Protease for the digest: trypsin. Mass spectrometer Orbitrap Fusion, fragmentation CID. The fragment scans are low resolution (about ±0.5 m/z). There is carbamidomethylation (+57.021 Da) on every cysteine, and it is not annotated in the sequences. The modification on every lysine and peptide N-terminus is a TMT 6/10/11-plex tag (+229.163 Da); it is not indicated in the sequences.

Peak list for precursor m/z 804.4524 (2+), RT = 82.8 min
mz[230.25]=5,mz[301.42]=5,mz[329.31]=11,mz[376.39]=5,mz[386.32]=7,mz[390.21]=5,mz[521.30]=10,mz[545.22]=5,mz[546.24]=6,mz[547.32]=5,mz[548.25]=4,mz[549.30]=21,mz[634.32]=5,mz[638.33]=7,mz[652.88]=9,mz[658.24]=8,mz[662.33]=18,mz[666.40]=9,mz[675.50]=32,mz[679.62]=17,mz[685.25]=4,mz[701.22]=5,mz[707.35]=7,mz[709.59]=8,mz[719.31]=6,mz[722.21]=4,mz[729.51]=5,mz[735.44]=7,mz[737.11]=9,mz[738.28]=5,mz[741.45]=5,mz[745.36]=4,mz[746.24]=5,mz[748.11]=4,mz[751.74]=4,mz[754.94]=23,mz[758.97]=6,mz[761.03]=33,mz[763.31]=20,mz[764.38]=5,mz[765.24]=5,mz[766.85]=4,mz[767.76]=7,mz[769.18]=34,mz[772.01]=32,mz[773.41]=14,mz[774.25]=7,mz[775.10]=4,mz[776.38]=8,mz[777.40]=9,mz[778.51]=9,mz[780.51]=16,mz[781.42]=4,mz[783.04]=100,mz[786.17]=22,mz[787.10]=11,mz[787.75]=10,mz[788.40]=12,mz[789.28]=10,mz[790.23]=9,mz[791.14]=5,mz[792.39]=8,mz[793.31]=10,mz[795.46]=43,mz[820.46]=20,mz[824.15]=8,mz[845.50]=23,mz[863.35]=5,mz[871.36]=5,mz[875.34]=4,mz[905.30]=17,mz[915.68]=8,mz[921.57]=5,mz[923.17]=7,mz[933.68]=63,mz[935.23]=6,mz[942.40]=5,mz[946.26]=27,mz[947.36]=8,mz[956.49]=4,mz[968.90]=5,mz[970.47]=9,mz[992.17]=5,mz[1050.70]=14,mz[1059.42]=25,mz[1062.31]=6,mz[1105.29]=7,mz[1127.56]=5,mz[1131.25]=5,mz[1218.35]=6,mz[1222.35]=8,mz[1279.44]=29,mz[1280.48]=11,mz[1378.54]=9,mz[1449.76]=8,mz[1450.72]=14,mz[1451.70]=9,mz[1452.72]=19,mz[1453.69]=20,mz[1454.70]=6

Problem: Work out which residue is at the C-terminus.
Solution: Residue: arginine (R).

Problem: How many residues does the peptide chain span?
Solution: It contains 13 residues.

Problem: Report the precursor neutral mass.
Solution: From (m/z − 1.00728) × 2 we get 1606.890 Da.

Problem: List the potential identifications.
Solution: VGYLTGLPTTNSR, near certain

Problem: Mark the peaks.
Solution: y6 at 675.50, y7 at 788.40, y8 at 845.50, y9 at 946.26, y10 at 1059.42, y12 at 1279.44, b1 at 329.31, b2 at 386.32, b3 at 549.30, b4 at 662.33, b5 at 763.31, b6 at 820.46, b7 at 933.68, y6-NH3 at 658.24, b5-H2O at 745.36, a3 at 521.30, a4 at 634.32, a5 at 735.44, a6 at 792.39, precursor-H2O^2 at 795.46, b5 isotope at 764.38, y9 isotope at 947.36, y12 isotope at 1280.48

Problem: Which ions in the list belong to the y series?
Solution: y6, y7, y8, y9, y10 and y12.

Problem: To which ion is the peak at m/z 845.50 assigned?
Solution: The ion observed at m/z 845.50 is y8. It represents the last 8 residues (GLPTTNSR), charge 1+.

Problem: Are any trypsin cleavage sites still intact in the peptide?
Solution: No missed cleavages.

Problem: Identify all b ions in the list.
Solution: b1, b2, b3, b4, b5, b6 and b7.